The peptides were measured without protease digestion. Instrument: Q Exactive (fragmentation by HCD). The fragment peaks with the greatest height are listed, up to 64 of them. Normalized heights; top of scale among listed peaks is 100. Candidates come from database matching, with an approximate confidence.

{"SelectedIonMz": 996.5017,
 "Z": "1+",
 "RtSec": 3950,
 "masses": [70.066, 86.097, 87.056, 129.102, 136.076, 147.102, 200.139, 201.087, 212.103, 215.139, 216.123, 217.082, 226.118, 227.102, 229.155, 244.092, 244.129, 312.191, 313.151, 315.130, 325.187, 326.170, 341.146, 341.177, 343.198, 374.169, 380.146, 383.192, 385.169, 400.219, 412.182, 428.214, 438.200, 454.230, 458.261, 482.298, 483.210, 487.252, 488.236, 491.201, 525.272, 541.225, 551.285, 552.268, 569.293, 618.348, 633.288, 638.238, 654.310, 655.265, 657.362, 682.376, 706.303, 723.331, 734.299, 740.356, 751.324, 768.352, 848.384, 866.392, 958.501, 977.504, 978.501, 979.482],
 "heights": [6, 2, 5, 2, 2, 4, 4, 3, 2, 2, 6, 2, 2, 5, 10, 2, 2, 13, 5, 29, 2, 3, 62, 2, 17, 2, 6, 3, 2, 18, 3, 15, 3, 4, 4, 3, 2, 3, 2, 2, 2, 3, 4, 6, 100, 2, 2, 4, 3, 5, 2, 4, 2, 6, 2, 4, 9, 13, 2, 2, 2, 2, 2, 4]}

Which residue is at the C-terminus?
L/I = leucine or isoleucine.

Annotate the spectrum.
y2 +PL = 229.155, y3 +N = 343.198, y5 +PE = 569.293, y6 +I = 682.376, b2 +AE = 201.087, b3 +N = 315.130, b4 +I = 428.214, b5 +P = 525.272, b6 +E = 654.310, b7 +N = 768.352, y3-H2O = 325.187, y4-H2O = 454.230, y5-H2O = 551.285, y5-NH3 = 552.268, b7-NH3 = 751.324, b8-NH3 = 848.384, a4 = 400.219, a7 = 740.356, p-NH3 = 979.482, int NP = 212.103, int PE = 227.102, int EN = 244.092, int PEN = 341.146, int PENP = 438.200, P immonium = 70.066, L/I immonium = 86.097, N immonium = 87.056

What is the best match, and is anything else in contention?
AENIPENPL
ID confidence: almost certain, 99%
Other contenders: nothing close

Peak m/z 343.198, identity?
m/z 343.198 = y3; the last 3 residues (NPL), charge 1+.

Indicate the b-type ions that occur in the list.
b2, b3, b4, b5, b6 and b7.

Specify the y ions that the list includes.
y2, y3, y5 and y6.

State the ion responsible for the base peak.
m/z 569.293 represents y5, namely the last 5 residues (PENPL), charge 1+.